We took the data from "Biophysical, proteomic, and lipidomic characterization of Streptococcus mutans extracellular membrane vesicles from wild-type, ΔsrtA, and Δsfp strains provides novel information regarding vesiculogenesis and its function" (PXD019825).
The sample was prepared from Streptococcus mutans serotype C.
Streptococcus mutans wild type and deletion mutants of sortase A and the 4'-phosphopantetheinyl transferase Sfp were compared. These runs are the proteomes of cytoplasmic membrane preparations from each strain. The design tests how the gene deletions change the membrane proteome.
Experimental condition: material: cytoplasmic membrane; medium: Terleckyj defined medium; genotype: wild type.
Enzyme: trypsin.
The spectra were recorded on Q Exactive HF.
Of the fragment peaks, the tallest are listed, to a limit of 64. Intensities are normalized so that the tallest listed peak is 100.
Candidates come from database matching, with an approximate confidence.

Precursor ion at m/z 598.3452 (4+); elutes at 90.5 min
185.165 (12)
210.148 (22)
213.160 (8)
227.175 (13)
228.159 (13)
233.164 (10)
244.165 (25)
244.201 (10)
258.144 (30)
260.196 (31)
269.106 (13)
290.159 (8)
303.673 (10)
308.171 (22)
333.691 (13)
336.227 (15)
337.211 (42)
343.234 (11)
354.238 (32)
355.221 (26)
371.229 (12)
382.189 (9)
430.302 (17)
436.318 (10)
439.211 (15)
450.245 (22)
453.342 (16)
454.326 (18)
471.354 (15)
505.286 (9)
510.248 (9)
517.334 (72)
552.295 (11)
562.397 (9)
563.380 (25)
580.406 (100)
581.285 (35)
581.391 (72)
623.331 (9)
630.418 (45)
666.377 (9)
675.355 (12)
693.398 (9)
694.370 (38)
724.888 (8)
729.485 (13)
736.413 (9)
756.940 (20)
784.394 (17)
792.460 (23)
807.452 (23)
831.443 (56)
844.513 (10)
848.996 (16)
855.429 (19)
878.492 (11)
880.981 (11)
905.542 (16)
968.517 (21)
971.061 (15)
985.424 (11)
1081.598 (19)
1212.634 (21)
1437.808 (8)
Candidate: AAGIHMILATQRPSVDVISGLIK [99%]
Precursor error: +0.1 ppm
Bond coverage: 12 of 22
From protein: DNA translocase FtsK (ftsK, Q8DSX7)
Protein's organism: Streptococcus mutans
Observed mass: 2389.352 Da
Fragment matches: 258.144 is int ISG, 260.196 is y2, 308.171 is int GIH, 371.229 is int ISGL, 382.189 is int IHM, 430.302 is y4, 439.211 is int GIHM, 450.245 is b5, 517.334 is y5, 581.285 is b6, 630.418 is y6, 666.377 is a7, 693.398 is y19+++, 694.370 is b7, 729.485 is y7, 756.940 is y14++, 792.460 is y15++, 807.452 is b8, 831.443 is b16++, 844.513 is y8, 848.996 is y16++, 878.492 is b9, 880.981 is b17++, 905.542 is y17++, 971.061 is y18++